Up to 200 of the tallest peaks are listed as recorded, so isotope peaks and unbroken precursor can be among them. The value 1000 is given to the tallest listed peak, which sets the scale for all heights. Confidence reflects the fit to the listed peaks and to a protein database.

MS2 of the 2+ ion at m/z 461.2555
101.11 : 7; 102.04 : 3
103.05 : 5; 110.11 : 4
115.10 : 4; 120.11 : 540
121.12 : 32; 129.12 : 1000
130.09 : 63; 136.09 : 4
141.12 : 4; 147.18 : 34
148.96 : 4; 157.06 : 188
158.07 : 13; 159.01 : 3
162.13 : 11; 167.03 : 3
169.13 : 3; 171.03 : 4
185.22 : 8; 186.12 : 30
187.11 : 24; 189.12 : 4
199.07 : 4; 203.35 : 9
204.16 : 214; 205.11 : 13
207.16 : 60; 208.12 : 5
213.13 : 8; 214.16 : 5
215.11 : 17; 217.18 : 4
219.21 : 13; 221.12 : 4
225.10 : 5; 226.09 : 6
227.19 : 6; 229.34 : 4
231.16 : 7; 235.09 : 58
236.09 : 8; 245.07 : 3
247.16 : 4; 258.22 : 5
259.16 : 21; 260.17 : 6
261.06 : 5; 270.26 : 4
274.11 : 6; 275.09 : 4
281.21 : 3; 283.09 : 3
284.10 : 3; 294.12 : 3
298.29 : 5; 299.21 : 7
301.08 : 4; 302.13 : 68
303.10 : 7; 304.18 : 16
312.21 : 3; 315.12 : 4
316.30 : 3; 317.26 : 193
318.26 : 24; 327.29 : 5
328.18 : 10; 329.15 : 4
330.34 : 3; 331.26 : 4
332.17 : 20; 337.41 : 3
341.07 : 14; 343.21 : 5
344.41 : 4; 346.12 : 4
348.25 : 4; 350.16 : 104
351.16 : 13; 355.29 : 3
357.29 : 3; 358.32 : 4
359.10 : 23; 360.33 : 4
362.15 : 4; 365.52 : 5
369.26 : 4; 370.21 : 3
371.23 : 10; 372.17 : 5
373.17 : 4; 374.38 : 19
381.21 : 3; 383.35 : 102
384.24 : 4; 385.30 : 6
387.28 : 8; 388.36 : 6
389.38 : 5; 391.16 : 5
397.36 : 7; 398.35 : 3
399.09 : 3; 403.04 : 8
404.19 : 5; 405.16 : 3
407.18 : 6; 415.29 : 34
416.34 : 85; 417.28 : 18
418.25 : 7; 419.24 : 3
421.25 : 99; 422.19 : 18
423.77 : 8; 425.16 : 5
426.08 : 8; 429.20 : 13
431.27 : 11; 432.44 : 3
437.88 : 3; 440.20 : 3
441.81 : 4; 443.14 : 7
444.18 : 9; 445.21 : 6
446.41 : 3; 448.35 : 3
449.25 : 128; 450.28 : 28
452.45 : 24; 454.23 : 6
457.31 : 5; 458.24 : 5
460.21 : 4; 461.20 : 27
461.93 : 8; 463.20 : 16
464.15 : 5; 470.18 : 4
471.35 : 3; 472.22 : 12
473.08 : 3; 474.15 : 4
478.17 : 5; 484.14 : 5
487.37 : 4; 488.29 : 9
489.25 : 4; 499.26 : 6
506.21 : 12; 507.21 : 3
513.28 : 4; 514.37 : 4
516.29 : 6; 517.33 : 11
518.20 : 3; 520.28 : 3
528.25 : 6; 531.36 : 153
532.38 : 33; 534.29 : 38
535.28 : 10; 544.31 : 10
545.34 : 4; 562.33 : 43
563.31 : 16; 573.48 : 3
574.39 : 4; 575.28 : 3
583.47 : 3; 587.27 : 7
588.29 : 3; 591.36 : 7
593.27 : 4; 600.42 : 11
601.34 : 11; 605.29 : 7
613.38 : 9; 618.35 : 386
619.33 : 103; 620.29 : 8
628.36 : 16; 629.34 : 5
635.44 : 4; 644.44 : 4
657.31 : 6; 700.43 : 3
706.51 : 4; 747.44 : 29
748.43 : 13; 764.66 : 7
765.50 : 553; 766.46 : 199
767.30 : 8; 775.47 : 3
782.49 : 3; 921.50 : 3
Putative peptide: GVFSDVIGK, 99%
PTMs: none
Monoisotopic mass: 920.4967 Da
Matched intensity: 67%
Cleavages seen: 7 of 8
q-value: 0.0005
From protein: Glucanase (Ccel_0734, B8I7V6)
Position in protein: 231-239
Organism: Ruminiclostridium cellulolyticum
Stretches of unproven order: G1-V2
Annotated peaks:
a2 129.12
y7 765.50
Imm-F 120.11
y6 618.35
y2 204.16
y7 13C 766.46
y3 317.26
b2 157.06
y5 531.36
y6 13C 619.33
y7²⁺ 383.35
y4 416.34
y1 147.18
y5 13C 532.38
y2-H2O 186.12
parent-H2O²⁺ 452.45
y4 13C 417.28

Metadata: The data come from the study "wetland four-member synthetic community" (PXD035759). Protein cleavage by trypsin. MS/MS on LTQ Orbitrap Elite, fragmentation by HCD. MS2 resolution: low (0.5 m/z tolerance).